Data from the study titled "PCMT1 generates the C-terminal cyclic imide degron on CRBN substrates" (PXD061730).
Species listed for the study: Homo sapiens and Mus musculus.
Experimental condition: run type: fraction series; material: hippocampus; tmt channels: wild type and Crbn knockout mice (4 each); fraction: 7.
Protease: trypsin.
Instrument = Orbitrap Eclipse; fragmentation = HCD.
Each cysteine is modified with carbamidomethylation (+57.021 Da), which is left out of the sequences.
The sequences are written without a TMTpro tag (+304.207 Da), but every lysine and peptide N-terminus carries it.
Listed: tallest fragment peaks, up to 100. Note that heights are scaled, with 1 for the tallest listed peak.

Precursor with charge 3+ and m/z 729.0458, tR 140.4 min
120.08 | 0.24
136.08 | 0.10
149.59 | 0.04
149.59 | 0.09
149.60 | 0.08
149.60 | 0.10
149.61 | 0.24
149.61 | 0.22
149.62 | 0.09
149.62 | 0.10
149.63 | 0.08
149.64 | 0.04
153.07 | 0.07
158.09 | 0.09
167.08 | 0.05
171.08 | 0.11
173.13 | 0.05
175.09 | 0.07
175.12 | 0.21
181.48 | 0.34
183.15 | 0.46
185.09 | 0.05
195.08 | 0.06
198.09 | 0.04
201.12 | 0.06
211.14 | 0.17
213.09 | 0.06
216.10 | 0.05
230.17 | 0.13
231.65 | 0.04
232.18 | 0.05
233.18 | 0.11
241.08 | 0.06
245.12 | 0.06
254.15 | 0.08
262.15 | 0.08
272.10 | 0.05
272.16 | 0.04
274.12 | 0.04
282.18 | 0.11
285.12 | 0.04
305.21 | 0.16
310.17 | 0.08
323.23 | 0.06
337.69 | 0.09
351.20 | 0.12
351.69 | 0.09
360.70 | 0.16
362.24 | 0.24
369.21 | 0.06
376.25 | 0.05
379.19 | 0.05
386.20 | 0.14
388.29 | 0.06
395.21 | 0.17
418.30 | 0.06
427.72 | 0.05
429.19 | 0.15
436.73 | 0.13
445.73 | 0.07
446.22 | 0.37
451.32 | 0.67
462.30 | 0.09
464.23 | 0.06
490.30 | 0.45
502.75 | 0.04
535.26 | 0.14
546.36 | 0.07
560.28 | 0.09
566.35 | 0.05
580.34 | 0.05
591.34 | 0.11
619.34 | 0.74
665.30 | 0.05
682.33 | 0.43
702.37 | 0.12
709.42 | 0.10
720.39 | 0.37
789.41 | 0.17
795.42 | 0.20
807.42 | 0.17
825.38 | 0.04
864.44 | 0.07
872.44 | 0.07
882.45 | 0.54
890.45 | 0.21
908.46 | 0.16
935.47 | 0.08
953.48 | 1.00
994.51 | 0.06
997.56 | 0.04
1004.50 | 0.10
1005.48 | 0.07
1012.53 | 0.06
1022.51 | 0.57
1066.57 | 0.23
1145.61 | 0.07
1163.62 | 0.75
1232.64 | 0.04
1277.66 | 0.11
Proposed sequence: GQETSTNPIASIFAW(+15.99)SR
ID confidence: fairly confident
Mods: oxidation on W15
Calculated mass: 2184.1136 Da
Precursor error: +0.9 ppm
Bonds covered: 16 of 16
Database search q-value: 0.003
Species: Mus musculus
Order taken from the database: none
Interpreted peaks:
| m/z | ion |
|---|---|
| 120.08 | imm. F |
| 158.09 | y1-NH3 |
| 173.13 | int. SI-CO |
| 175.12 | y1 |
| 183.15 | int. PI-CO |
| 198.09 | int. TN-H2O |
| 201.12 | int. SI |
| 211.14 | int. PI |
| 216.10 | int. TN |
| 245.12 | y2-NH3 |
| 254.15 | int. IAS-H2O |
| 262.15 | y2 |
| 272.16 | int. IAS |
| 274.12 | int. AW(+15.99) |
| 282.18 | int. PIA |
| 305.21 | cleaved tag |
| 362.24 | b1 |
| 369.21 | int. PIAS |
| 446.22 | y3-H2O |
| 462.30 | a2 |
| 464.23 | y3 |
| 490.30 | b2 |
| 535.26 | y4 |
| 591.34 | a3 |
| 619.34 | b3 |
| 665.30 | y5-NH3 |
| 682.33 | y5 |
| 702.37 | b4-H2O |
| 720.39 | b4 |
| 789.41 | b5-H2O |
| 795.42 | y6 |
| 807.42 | b5 |
| 864.44 | y7-H2O |
| 882.45 | y7 |
| 890.45 | b6-H2O |
| 908.46 | b6 |
| 935.47 | y8-H2O |
| 953.48 | y8 |
| 994.51 | a7 |
| 1004.50 | b7-H2O |
| 1005.48 | b7-NH3 |
| 1022.51 | b7 |
| 1066.57 | y9 |
| 1145.61 | y10-H2O |
| 1163.62 | y10 |
| 1232.64 | b9 |
| 1277.66 | y11 |